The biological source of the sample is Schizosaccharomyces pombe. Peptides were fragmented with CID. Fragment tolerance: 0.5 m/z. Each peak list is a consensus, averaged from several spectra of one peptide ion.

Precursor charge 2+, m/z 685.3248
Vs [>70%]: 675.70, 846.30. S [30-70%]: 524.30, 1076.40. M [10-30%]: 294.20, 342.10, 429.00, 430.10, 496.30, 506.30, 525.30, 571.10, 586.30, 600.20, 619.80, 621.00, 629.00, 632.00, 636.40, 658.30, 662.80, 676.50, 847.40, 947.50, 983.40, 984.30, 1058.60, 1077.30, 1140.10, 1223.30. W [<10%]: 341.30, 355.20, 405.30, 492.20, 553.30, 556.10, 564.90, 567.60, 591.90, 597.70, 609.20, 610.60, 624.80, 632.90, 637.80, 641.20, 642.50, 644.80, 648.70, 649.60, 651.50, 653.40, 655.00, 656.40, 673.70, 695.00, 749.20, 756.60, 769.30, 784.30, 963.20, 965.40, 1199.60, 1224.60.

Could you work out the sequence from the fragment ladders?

The precursor sits at m/z 685.3248 with charge 2+, so the neutral mass is 1368.635 Da.

The y ions, taken from the C-terminus, build up from water plus a proton (19.018):
y2 294.20: +275.18 = a mass that would fit F + K/Q, or K/Q + M(+15.99)
y4 586.30: +292.10 = a mass that would fit E + Y
y5 749.20: +162.90 = Y
y6 846.30: +97.10 = P
y7 983.40: +137.10 = H
y9 1199.60: +216.20 = a mass that would fit C + L/I, or D + T, or E + S
Spacing between the final y ion and MH+: 170.04 = a mass that would fit A + V, or G + L/I

b series from the N-terminal end, starting value H+ (1.007):
b? 524.30: +523.29 = residues not identified by this step
b? 784.30: +260.00 = a mass that would fit E + M, or F + L/I, or L/I + M(+15.99), or P + Y
b? 947.50: +163.20 = Y
b? 1076.40: +128.90 = E
b? 1223.30: +146.90 = F
MH+ less water exceeds the last b ion by 128.33, corresponding to K/Q

Reading, N- to C-terminus: [170.04][216.20]HPYYEF(K/Q) (unresolved stretches are given as masses).

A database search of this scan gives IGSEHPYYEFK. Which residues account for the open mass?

- IG: calculated 170.106, observed 170.04
- SE: calculated 216.075, observed 216.20
Peptide mass: 1368.635 Da (calculated).

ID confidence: very strong, 99%
Annotated peaks: {"y(6)": 846.30, "b(9)": 1076.40, "b(5)": 524.30, "b(9) iso1": 1077.30, "y(2)": 294.20, "y(6) iso1": 847.40, "y(10)++": 629.00, "y(7)": 983.40, "b(10)": 1223.30, "y(9)++": 600.20, "y(4)": 586.30, "b(5) iso1": 525.30, "y(7) iso1": 984.30, "b(5)-H2O": 506.30, "b(8)": 947.50, "y(7)++": 492.20, "y(7)-H2O": 965.40, "y(5)": 749.20, "b(7)": 784.30, "y(9)": 1199.60}